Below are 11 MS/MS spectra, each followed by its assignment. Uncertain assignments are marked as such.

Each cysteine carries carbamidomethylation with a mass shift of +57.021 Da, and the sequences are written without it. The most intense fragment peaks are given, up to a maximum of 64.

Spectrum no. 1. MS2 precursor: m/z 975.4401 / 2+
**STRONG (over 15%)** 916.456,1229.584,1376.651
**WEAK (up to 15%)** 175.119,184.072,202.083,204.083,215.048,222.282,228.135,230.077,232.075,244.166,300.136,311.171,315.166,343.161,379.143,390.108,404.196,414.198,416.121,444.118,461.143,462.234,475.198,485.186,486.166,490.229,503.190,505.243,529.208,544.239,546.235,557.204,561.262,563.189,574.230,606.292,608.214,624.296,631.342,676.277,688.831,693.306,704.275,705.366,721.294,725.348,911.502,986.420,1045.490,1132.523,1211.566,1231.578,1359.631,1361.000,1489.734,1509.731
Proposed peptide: ACN[Deamidated]NIFPSEPNVTTCPK (moderate, 75%) / ACNN[Deamidated]IFPSEPNVTTCPK (very low, 25%)
Taxon: Sordaria macrospora
Measured neutral mass: 1948.866 Da
Fragment matches (best match): 202.083 int. N[Deamidated]N-CO, 204.083 a2, 228.135 int. NI, 230.077 int. N[Deamidated]N, 232.075 b2, 244.166 y2, 311.171 int. PNV, 315.166 int. NVT, 343.161 int. N[Deamidated]NI, 390.108 int. CN[Deamidated]N, 404.196 y3, 444.118 b4-NH3, 461.143 b4, 490.229 int. N[Deamidated]NIF, 503.190 int. CN[Deamidated]NI, 505.243 y4, 546.235 a5, 557.204 b5-NH3, 574.230 b5, 606.292 y5, 624.296 int. PSEPNV, 688.831 y12++, 693.306 a6, 704.275 b6-NH3, 705.366 y6, 721.294 b6, 916.456 y8, 1045.490 y9, 1132.523 y10, 1211.566 y11-H2O, 1229.584 y11, 1359.631 y12-NH3, 1376.651 y12, 1489.734 y13

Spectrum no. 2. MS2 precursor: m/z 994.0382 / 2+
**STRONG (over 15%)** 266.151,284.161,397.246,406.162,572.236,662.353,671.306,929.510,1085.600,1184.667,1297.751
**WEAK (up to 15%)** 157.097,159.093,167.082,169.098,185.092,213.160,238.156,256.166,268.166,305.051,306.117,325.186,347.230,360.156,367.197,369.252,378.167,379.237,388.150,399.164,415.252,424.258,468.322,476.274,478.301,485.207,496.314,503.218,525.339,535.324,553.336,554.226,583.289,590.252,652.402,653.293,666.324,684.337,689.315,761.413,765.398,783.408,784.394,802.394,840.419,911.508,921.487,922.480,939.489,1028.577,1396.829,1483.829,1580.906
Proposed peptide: not identified
Measured neutral mass: 1986.062 Da

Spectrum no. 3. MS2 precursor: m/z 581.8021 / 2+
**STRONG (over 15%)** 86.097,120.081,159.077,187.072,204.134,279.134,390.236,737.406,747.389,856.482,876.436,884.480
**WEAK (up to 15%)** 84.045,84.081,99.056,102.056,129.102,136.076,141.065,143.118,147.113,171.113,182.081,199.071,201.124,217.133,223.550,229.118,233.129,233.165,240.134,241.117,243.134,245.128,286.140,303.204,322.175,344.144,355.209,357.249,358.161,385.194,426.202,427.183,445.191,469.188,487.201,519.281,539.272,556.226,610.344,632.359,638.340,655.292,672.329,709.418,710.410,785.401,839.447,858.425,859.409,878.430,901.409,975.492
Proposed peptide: NNRPGVVFPY (very high, 99%)
Mods: none
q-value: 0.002
Taxon: Sordaria macrospora
Measured neutral mass: 1161.590 Da
Fragment matches: 120.081 Imm-F, 136.076 Imm-Y, 182.081 y1, 279.134 y2, 385.194 b3, 426.202 y3, 539.272 b5, 610.344 a6, 638.340 b6, 737.406 b7, 856.482 a8, 884.480 b8

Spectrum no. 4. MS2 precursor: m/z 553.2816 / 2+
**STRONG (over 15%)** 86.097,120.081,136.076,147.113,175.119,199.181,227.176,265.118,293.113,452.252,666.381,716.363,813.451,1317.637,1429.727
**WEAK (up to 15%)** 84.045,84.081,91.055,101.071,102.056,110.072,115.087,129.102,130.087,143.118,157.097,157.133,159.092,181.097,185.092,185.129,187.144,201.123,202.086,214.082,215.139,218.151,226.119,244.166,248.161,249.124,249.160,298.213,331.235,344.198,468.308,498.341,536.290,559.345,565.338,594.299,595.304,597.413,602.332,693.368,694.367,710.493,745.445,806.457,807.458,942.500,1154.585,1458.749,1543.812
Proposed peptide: YEFTLFGTK (very high, 99%)
Mods: none
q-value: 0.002
Taxon: Sordaria macrospora
Measured neutral mass: 1104.549 Da
Fragment matches: 84.045 Imm-E-H2O, 84.081 Imm-K-NH3, 86.097 Imm-L/I, 102.056 Imm-E, 120.081 Imm-F, 129.102 y1-H2O, 130.087 y1-NH3, 136.076 Imm-Y, 147.113 y1, 187.144 int. TL-CO, 215.139 int. TL, 248.161 y2, 249.124 int. FT, 265.118 a2, 293.113 b2, 452.252 y4, 565.338 y5, 666.381 y6, 813.451 y7, 942.500 y8

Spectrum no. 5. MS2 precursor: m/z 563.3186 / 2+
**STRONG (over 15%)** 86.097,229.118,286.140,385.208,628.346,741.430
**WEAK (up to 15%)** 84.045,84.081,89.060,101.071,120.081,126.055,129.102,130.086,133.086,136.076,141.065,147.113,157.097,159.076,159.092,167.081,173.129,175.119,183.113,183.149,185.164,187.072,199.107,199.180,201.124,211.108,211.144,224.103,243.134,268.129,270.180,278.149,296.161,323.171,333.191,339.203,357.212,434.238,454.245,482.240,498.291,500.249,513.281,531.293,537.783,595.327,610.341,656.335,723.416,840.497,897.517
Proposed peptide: [Formyl]-TVGVLPPTWK (high, 85%)
Mods: formylation on the N-terminus
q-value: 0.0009
Taxon: Sordaria macrospora
Measured neutral mass: 1124.623 Da
Fragment matches: 84.081 Imm-K-NH3, 86.097 Imm-L/I, 129.102 y1-H2O, 130.086 y1-NH3, 147.113 y1, 157.097 int. VG, 159.092 Imm-W, 183.149 int. LP-CO, 199.107 int. PT, 201.124 a2, 211.108 b2-H2O, 211.144 int. LP, 229.118 b2, 268.129 b3-H2O, 270.180 int. GVL, 278.149 int. PPT-H2O, 286.140 b3, 296.161 int. PPT, 333.191 y2, 357.212 a4, 385.208 b4, 434.238 y3, 482.240 int. PPTW, 498.291 b5, 513.281 y4-H2O, 531.293 y4, 610.341 y5-H2O, 628.346 y5, 723.416 y6-H2O, 741.430 y6, 840.497 y7, 897.517 y8

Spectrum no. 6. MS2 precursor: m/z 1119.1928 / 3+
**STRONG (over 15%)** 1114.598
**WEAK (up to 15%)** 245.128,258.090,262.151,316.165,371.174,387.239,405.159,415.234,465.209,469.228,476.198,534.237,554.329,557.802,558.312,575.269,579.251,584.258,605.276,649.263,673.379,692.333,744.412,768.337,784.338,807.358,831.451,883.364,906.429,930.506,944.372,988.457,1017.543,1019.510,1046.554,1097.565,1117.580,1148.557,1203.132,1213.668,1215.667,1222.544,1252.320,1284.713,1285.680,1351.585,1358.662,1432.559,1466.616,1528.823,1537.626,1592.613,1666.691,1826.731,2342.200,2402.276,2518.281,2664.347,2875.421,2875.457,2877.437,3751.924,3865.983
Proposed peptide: AYPCIYDPELEDAECPFAVPSVSAWAAVAR with an M+1 precursor (very high, 99%)
Mods: only the fixed ones
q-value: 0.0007
Taxon: Sordaria macrospora
Measured neutral mass: 3354.557 Da (M+1 peak)
Fragment matches: 245.128 int. PF, 258.090 int. PC, 316.165 int. PFA, 371.174 int. PCI, 405.159 int. CPF, 415.234 int. PFAV, 469.228 int. PELE, 476.198 int. CPFA, 534.237 int. YPCI, 557.802 y11++, 584.258 int. PELED, 605.276 b5, 649.263 int. PCIYD, 673.379 y6, 744.412 y7, 768.337 b6, 831.451 y8, 883.364 b7, 930.506 y9, 1017.543 y10, 1097.565 y11-NH3, 1114.598 y11, 1213.668 y12, 1222.544 b10, 1284.713 y13, 1351.585 b11, 1466.616 b12, 1528.823 y15, 1537.626 b13, 1666.691 b14, 1826.731 b15

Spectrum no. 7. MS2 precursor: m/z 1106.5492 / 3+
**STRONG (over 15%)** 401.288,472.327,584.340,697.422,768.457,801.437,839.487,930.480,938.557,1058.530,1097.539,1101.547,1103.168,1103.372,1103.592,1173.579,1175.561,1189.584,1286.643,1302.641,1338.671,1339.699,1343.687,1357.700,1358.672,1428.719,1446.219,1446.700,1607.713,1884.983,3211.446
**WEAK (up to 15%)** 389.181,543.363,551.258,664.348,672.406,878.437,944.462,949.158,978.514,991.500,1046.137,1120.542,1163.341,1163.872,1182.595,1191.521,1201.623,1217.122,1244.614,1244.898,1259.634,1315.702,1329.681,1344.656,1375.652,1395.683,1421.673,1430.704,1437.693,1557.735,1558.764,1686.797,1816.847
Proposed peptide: LVTAQAIAAVNEM[Oxidation]TAEEEAALDQEEEAALIR with an M+2 precursor (moderate, 70%) / LVTAQAIAAVN[Deamidated]EM[Oxidation]TAEEEAALDQEEEAALIR with an M+1 precursor (very low, 30%)
Taxon: Sordaria macrospora
Measured neutral mass: 3316.626 Da (M+2 peak)
Fragment matches (best match): 401.288 y3, 472.327 y4, 543.363 y5, 584.340 b6, 672.406 y6, 697.422 b7, 768.457 b8, 801.437 y7, 839.487 b9, 930.480 y8, 938.557 b10, 1058.530 y9, 1173.579 y10, 1286.643 y11, 1339.699 y12-H2O, 1357.700 y12, 1428.719 y13, 1557.735 y14, 1686.797 y15

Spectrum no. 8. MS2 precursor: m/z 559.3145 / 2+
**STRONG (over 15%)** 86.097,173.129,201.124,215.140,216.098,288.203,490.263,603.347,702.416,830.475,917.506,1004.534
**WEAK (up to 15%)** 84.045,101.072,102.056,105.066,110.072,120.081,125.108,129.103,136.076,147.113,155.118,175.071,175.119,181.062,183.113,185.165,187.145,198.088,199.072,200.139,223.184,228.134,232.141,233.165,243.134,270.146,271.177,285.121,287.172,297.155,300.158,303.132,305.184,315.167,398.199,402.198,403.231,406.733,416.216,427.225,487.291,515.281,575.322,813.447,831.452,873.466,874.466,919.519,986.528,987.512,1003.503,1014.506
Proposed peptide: ITAEVDSILR with an M+1 precursor (very low, 30%)
Measured neutral mass: 1116.614 Da (M+1 peak)
Fragment matches: 84.045 Imm-E-H2O, 86.097 Imm-L/I, 102.056 Imm-E, 173.129 int. SI-CO, 175.119 y1, 183.113 int. SI-H2O, 187.145 a2, 201.124 int. SI, 215.140 b2, 271.177 y2-NH3, 288.203 y2, 300.158 int. AEV, 603.347 y5, 702.416 y6, 813.447 y7-H2O, 831.452 y7

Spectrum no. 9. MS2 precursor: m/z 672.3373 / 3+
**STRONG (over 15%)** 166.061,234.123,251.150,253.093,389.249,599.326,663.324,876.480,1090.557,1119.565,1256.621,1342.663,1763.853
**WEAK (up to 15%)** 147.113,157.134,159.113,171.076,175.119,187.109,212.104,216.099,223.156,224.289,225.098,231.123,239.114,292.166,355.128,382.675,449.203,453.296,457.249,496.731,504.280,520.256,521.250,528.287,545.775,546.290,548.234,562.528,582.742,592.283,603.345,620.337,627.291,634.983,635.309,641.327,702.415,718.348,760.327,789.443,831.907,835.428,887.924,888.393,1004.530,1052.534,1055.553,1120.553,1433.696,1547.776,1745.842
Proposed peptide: IHTDYKHDQSSVVDTLR with an M+1 precursor (very high, 99%)
Mods: none
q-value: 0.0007
Taxon: Sordaria macrospora
Measured neutral mass: 2013.990 Da (M+1 peak)
Fragment matches: 159.113 int. SV-CO, 175.119 y1, 187.109 int. SV, 216.099 int. QS, 223.156 a2, 225.098 int. HD-CO, 239.114 int. HT, 251.150 b2, 253.093 int. HD, 292.166 int. YK, 389.249 y3, 496.731 b8-H2O++, 504.280 y4, 603.345 y5, 702.415 y6, 789.443 y7, 831.907 y14++, 876.480 y8, 1004.530 y9, 1119.565 y10, 1256.621 y11, 1547.776 y13, 1745.842 y15-H2O, 1763.853 y15

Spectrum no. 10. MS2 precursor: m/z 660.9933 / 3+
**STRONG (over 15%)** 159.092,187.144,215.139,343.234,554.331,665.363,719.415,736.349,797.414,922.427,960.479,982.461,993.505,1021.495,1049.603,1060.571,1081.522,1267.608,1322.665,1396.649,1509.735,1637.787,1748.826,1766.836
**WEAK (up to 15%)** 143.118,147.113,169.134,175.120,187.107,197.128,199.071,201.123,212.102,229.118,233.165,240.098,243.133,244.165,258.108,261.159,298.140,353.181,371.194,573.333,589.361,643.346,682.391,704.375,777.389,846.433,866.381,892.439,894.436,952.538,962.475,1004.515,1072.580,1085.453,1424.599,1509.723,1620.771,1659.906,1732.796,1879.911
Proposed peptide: TLEQLEWVYDQPNPVK with a sodium ion in place of a proton (+21.982 Da); the site is not settled (high, 90%)
Taxon: Sordaria macrospora
Measured neutral mass: 1979.958 Da
Fragment matches: 147.113 y1, 159.092 Imm-W, 187.144 a2, 197.128 b2-H2O, 212.102 int. PN, 215.139 b2, 240.098 int. EQ-H2O, 243.133 int. LE, 258.108 int. EQ, 343.234 y3, 353.181 int. LEQ-H2O, 371.194 int. LEQ, 554.331 y5, 665.363 y6-NH3, 682.391 y6, 736.349 b6, 797.414 y7, 894.436 a7, 922.427 b7, 960.479 y8, 993.505 a8, 1021.495 b8, 1396.649 y11, 1509.735 y12, 1620.771 y13-NH3, 1637.787 y13, 1748.826 y14-H2O, 1766.836 y14, 1879.911 y15

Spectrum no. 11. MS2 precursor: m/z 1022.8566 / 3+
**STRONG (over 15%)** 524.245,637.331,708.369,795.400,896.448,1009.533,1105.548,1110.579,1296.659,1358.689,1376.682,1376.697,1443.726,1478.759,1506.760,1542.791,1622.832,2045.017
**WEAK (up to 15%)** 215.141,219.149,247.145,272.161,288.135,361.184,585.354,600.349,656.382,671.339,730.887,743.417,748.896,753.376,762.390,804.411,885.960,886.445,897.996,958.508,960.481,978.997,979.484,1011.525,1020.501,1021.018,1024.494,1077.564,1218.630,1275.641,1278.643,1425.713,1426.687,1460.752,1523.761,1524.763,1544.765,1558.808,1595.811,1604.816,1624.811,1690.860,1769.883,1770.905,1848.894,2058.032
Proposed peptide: RPAFLASTGGM[Oxidation]LGTFVFWTLTSALYGER with an M+1 precursor (very high, 99%)
Mods: oxidation on M11
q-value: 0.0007
Taxon: Sordaria macrospora
Measured neutral mass: 3065.548 Da (M+1 peak)
Fragment matches: 215.141 int. TL, 219.149 int. FV-CO, 247.145 int. FV, 272.161 int. LAS, 288.135 int. WT, 361.184 y3, 524.245 y4, 585.354 b5, 637.331 y5, 656.382 b6, 708.369 y6, 743.417 b7, 753.376 b15-H2O++, 762.390 b15++, 795.400 y7, 896.448 y8, 958.508 b10, 1009.533 y9, 1020.501 b19-NH3++, 1105.548 b11, 1110.579 y10, 1218.630 b12, 1275.641 b13, 1278.643 y11-H2O, 1296.659 y11, 1358.689 b14-H2O, 1376.697 b14, 1425.713 y12-H2O, 1426.687 y12-NH3, 1443.726 y12, 1506.760 b15-NH3, 1523.761 b15, 1524.763 y13-H2O, 1542.791 y13, 1604.816 b16-H2O, 1622.832 b16, 1769.883 b17

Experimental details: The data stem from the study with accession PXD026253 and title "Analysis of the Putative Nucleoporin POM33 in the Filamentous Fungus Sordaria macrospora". Species sampled: Sordaria macrospora. The sample was digested using trypsin. Acquired on Q Exactive HF. Fragment peaks have been charge-reduced to 1+ wherever their charge could be determined.